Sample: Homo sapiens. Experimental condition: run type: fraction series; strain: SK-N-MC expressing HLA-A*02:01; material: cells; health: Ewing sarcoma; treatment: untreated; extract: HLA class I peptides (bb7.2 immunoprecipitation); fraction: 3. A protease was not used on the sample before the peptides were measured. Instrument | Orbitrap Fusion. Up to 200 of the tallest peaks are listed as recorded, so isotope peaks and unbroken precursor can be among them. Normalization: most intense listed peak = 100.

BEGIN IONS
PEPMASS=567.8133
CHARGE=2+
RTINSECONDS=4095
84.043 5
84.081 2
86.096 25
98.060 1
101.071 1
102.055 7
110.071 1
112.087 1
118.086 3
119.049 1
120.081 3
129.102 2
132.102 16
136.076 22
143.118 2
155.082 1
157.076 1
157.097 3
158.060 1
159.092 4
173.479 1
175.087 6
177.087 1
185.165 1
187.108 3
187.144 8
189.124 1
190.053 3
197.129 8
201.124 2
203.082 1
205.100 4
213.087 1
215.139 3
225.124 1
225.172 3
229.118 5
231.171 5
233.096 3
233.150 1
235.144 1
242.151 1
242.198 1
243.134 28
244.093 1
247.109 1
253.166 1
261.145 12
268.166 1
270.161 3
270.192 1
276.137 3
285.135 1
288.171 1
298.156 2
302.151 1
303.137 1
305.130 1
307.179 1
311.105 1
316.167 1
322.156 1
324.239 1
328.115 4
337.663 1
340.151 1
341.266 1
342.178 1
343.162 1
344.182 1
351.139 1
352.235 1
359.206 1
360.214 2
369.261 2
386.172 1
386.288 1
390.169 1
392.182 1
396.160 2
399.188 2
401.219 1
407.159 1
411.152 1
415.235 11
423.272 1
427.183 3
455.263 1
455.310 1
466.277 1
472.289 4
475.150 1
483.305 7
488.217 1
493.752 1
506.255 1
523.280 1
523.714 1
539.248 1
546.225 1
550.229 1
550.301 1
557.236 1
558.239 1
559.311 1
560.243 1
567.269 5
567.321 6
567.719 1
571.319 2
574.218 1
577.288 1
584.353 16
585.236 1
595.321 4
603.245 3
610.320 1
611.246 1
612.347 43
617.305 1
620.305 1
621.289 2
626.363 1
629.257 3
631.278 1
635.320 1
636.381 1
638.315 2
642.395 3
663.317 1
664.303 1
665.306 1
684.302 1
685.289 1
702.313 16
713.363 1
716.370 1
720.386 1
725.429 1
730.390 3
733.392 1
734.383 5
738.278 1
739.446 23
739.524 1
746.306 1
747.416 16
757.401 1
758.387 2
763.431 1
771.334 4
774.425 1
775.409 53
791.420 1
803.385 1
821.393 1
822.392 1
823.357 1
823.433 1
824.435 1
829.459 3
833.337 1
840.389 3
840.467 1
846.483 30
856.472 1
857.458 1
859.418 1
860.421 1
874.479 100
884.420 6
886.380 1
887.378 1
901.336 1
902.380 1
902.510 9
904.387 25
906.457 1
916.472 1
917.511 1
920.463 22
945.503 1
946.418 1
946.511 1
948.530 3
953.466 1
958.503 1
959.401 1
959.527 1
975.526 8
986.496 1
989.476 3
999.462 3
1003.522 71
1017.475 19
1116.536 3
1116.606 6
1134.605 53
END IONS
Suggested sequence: RLVNEYVEL
Probability: 99%
Also possible: nothing close
Monoisotopic mass: 1133.6081 Da
Error: +3.5 ppm
Explained intensity: 55%
Cleavages seen: 7 of 8
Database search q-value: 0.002
Protein: Protein zer-1 homolog (ZER1, Q7Z7L7)
Species: Homo sapiens
Precursor neutral mass: 1133.612 Da
Residues the ladder does not order: R1-L2
Matched peaks: b(7) (874.479) | b(8) (1003.522) | b(6) (775.409) | b(5) (612.347) | a(7) (846.483) | y(2)-H2O (243.134) | imm. L/I (86.096) | imm. Y (136.076) | a(5) (584.353) | y(1) (132.102) | a(6) (747.416) | y(2) (261.145) | a(8) (975.526) | b(4) (483.305) | imm. E (102.055) | imm. E-H2O (84.043) | internal VE (229.118) | b(5)-NH3 (595.321) | b(3) (369.261) | internal VE-CO (201.124) | b(6)-NH3 (758.387) | y(3) (360.214) | b(4)-NH3 (466.277) | b(8)-NH3++ (493.752) | b(4)-H2O++ (233.150) | b(2)-NH3 (253.166) | b(7)-NH3 (857.458) | b(2) (270.192) | internal NEY (407.159) | a(3) (341.266) | internal NE (244.093) | imm. R-NH3 (112.087) | internal EYV (392.182) | b(7)-H2O (856.472) | b(8)-NH3 (986.496) | a(4) (455.310) | y(4) (523.280) | b(3)-NH3 (352.235) | a(2) (242.198) | b(6)-H2O (757.401) | internal VNE (343.162)